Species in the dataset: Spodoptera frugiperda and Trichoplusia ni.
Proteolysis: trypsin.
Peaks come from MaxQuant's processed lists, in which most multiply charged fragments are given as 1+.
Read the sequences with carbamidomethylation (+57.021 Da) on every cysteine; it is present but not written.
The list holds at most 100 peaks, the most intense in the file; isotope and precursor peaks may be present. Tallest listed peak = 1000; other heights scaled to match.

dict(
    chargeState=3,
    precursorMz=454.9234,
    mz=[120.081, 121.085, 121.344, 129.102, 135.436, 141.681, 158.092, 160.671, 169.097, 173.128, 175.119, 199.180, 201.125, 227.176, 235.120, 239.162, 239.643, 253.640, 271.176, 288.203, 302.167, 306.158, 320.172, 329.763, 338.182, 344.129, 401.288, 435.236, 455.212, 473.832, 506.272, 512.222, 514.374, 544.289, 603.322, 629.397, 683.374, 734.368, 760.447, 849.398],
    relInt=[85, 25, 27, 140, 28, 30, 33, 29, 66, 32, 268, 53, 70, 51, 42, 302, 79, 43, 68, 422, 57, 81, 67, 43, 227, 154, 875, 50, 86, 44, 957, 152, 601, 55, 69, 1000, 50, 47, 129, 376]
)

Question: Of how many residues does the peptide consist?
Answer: A total of 12 residues.

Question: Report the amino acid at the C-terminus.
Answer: Arginine, R.

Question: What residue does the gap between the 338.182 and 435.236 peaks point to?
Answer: Gap 97.054: proline (P), residue mass 97.053.

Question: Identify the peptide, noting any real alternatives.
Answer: LSHPAPMDLILR (0.99)

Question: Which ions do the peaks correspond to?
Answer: {"158.092": "y1-NH3", "169.097": "int(PA)", "173.128": "a2", "175.119": "y1", "199.180": "int(LI-CO)", "201.125": "b2", "227.176": "int(LI)", "235.120": "int(HP)", "253.640": "b5++", "271.176": "y2-NH3", "288.203": "y2", "302.167": "b6++", "306.158": "int(HPA)", "320.172": "b3-H2O", "338.182": "b3", "344.129": "int(PMD)", "401.288": "y3", "435.236": "b4", "506.272": "b5", "512.222": "int(PAPMD)", "514.374": "y4", "603.322": "b6", "629.397": "y5", "734.368": "b7", "760.447": "y6", "849.398": "b8"}

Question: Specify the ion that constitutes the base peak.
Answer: The signal at m/z 629.397 corresponds to y5, namely the last 5 residues (DLILR), charge 1+.